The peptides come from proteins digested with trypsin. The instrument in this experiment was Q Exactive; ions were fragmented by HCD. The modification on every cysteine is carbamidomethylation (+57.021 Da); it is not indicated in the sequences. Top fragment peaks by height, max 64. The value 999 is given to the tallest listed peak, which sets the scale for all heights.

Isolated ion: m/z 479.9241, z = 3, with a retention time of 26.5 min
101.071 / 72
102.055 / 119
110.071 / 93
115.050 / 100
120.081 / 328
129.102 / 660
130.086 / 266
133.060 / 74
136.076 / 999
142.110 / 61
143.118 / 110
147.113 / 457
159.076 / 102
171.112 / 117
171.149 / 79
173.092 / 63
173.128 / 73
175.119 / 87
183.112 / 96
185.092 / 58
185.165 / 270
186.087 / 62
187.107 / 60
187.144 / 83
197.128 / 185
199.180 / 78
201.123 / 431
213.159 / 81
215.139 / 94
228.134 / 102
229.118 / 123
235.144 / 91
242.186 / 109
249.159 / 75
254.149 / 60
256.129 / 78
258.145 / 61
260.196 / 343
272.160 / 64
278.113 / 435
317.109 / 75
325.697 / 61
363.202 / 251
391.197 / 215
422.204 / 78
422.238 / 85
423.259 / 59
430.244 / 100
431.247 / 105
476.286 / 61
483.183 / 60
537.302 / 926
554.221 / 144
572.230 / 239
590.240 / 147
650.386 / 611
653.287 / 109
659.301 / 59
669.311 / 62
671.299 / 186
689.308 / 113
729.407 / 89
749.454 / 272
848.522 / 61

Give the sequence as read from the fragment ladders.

A neutral mass of 1436.750 Da follows from the precursor at m/z 479.9241 with charge 3+.

For the y series, read from the C-terminus and start from water plus a proton (19.018):
y1 147.113: +128.095 = K
y2 260.196: +113.083 = L/I
y3 423.259: +163.063 = Y
y(n) 537.302: +114.043 = a mass that would fit N, or G + G
y(n) 650.386: +113.084 = L/I
y(n) 749.454: +99.068 = V
y(n) 848.522: +99.068 = V
What is left from the last y ion to MH+: 589.24 = a gap, left open

Beginning at a proton (1.007), read the b ions from the N-terminus:
b(n) 115.050: +114.043 = a mass that would fit N, or G + G
b(n) 317.109: +202.059 = a gap that may be A + M, or D + S (this step gives no order)
b(n) 590.240: +273.131 = a gap that may be C(+57.02) + L/I, or S + W (this step gives no order)
b(n) 689.308: +99.068 = V

These steps get as far as <gap 114.043><gap 202.059><gap 273.131>VVL<gap 114.043>YLK, leaving the gaps open. Mass does not tell L from I, so L stands for either.

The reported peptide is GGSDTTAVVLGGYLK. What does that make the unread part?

- GG: calculated 114.043, observed 114.043
- SD: calculated 202.059, observed 202.059
- TTA: calculated 273.132, observed 273.131
- GG: calculated 114.043, observed 114.043
Total: 1436.751 Da calculated, 1436.750 Da from the precursor.

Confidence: confident, 99%
Interpreted peaks:
115.050,b2+
129.102,y1-H2O+
130.086,y1-NH3+
136.076,Y immonium
143.118,AV-CO internal
147.113,y1+
171.112,AV internal
173.092,TA internal
185.165,VL-CO internal
213.159,VL internal
228.134,LGG internal
242.186,y2-H2O+
254.149,TAV-H2O internal
260.196,y2+
272.160,TAV internal
278.113,GGY internal
317.109,b4+
325.697,y6++
391.197,LGGY internal
423.259,y3+
537.302,y5+
572.230,b7-H2O+
590.240,b7+
650.386,y6+
671.299,b8-H2O+
689.308,b8+
749.454,y7+
848.522,y8+